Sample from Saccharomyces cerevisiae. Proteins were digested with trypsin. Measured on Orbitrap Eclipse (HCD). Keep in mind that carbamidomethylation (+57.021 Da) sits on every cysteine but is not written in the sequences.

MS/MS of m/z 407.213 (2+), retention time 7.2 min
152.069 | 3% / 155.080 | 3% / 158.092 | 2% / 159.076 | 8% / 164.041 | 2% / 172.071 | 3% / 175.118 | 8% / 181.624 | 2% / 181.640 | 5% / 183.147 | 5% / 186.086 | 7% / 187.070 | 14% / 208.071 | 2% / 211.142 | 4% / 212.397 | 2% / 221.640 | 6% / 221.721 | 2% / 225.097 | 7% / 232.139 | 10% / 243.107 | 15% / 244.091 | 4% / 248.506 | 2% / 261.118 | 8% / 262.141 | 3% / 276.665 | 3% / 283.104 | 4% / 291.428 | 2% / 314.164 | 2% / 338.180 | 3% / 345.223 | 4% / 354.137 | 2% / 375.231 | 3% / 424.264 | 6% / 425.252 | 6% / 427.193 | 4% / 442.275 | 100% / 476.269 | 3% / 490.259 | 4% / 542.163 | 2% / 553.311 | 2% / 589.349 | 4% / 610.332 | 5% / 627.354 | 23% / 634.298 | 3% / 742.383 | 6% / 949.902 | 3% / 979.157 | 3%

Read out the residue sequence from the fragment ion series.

Neutral mass 812.411 Da (precursor m/z 407.213, 2+).

y ions, from the C-terminus, starting at water plus a proton (19.018):
y1 175.118: +156.100 = R
y2 232.139: +57.021 = G
y3 345.223: +113.084 = L/I
y4 442.275: +97.052 = P
y6 627.354: +185.079 = possibly A + N, or G + Q (order not shown)
y7 742.383: +115.029 = D
Mass difference, last y ion to MH+: 71.04 = A

Series: b; read from: N-terminus; start: a proton (1.007):
b 187.070: +186.063 = possibly W, or A + D, or E + G (order not shown)
b 244.091: +57.021 = G

The complement of y 442.275 lies 128.06 from b 244.091: Q

The matching peptide is ADGQPIGR; 812.414 Da is its calculated mass. These steps cannot tell L from I.

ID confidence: 99%
Annotated peaks: y1-NH3 158.092, a2 159.076, y1 175.118, int(PI-CO) 183.147, int(GQ) 186.086, b2 187.070, int(PI) 211.142, y4(2+) 221.640, y2 232.139, b3 244.091, y3 345.223, b4-H2O 354.137, y4-H2O 424.264, y4-NH3 425.252, y4 442.275, y5-NH3 553.311, y6-NH3 610.332, y6 627.354, y7 742.383